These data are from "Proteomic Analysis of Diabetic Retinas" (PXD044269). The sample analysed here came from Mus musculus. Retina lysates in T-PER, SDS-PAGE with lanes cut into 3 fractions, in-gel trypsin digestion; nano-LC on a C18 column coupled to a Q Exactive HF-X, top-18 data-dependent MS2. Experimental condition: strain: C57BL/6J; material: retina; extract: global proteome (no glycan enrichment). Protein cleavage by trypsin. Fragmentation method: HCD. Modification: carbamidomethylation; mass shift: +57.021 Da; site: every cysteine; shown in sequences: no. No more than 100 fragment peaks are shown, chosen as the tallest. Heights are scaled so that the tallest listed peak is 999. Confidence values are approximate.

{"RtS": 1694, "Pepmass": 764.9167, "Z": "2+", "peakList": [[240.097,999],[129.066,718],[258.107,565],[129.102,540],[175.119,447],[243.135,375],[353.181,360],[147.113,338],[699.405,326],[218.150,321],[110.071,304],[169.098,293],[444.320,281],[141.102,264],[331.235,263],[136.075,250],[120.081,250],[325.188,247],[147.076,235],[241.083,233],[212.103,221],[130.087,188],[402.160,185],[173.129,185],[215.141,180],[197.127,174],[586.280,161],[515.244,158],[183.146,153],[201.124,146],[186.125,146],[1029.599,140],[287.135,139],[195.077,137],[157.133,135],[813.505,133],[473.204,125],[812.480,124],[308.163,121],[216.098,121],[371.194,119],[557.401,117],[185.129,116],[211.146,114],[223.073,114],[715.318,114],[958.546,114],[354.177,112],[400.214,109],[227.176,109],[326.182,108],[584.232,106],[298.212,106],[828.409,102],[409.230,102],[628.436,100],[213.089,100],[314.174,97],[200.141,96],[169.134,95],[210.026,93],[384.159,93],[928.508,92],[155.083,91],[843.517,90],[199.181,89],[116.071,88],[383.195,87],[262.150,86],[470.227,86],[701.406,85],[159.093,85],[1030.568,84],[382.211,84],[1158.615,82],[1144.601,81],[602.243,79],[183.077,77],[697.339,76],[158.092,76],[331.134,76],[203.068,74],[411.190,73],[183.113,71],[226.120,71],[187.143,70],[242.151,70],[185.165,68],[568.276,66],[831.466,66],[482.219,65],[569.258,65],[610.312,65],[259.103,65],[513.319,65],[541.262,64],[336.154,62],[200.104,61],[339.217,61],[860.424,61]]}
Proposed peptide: EQLEADSQALLLAK
Confidence: near certain, 99%
Mods: none
Mass error: +2.9 ppm
Protein match: Rootletin (Crocc, Q8CJ40)
Location: 929-942
Species: Mus musculus
Fragment matches:
m/z 129.102: y1-H2O
m/z 130.087: y1-NH3
m/z 147.113: y1
m/z 201.124: y2-NH3
m/z 218.150: y2
m/z 240.097: b2-H2O
m/z 241.083: b2-NH3
m/z 258.107: b2
m/z 287.135: int(SQA)
m/z 298.212: int(ALL)
m/z 331.235: y3
m/z 353.181: b3-H2O
m/z 371.194: b3
m/z 402.160: int(ADSQ)
m/z 444.320: y4
m/z 482.219: b4-H2O
m/z 557.401: y5
m/z 628.436: y6
m/z 843.517: y8
m/z 958.546: y9
m/z 1029.599: y10
m/z 1158.615: y11